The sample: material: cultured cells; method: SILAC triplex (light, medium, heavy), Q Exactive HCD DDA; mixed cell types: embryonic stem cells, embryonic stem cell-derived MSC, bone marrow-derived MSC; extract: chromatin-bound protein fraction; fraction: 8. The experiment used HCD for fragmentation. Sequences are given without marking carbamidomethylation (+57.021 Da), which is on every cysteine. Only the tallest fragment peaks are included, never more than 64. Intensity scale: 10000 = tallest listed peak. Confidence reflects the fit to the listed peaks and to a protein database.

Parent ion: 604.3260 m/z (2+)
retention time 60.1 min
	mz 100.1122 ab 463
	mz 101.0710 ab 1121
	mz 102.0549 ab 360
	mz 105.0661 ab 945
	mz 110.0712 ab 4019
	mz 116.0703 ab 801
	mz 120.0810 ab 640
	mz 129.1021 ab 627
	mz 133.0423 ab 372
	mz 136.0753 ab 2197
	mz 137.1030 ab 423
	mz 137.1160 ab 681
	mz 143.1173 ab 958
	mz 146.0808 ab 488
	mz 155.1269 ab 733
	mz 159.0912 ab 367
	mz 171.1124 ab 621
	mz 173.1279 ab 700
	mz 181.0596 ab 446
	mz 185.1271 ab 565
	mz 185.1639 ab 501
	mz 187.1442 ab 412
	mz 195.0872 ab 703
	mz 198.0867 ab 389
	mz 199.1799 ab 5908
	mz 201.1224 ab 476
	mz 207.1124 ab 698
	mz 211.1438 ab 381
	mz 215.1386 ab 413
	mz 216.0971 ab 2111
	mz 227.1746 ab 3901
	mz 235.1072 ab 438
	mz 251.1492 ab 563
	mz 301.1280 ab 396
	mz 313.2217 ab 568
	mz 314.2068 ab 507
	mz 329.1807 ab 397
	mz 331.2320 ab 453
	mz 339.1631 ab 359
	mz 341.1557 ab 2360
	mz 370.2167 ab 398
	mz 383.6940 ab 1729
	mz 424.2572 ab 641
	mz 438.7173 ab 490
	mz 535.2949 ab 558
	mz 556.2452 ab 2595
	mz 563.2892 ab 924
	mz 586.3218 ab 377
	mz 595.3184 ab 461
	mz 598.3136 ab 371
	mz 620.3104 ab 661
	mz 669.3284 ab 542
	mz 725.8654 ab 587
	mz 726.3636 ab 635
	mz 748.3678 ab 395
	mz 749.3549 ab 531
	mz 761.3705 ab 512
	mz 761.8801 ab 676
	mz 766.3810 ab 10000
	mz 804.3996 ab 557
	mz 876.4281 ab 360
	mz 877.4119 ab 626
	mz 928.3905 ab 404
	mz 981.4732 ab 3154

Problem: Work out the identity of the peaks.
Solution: 341.1557 (y3), 556.2452 (y5), 669.3284 (y6), 766.3810 (y7), 383.6940 (y7^2), 981.4732 (y9), 227.1746 (b2), 314.2068 (b3), 748.3678 (y7-H2O), 749.3549 (y7-NH3), 876.4281 (y8-H2O), 877.4119 (y8-NH3), 438.7173 (y8-H2O^2), 424.2572 (b4-H2O), 199.1799 (a2), 595.3184 (parent-H2O^2), 173.1279 (internal-LS-CO), 195.0872 (internal-HG), 198.0867 (internal-SQ-H2O), 201.1224 (internal-LS), 211.1438 (internal-PI), 216.0971 (internal-SQ), 329.1807 (internal-LSQ), 563.2892 (internal-PISQH), 620.3104 (internal-PISQHG), 101.0710 (Imm-Q), 110.0712 (Imm-H)

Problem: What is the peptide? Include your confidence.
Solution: LLSQPISQHGQ
Estimated confidence: almost certain

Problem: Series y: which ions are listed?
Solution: y3, y5, y6, y7 and y9.

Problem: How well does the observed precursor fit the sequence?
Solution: +1.5 ppm, based on a calculated m/z of 604.3251.

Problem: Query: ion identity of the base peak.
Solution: The ion y7 accounts for m/z 766.3810: the last 7 residues (PISQHGQ), charge 1+.

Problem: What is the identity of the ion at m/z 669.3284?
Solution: m/z 669.3284 is due to y6, that is, the last 6 residues (ISQHGQ), charge 1+.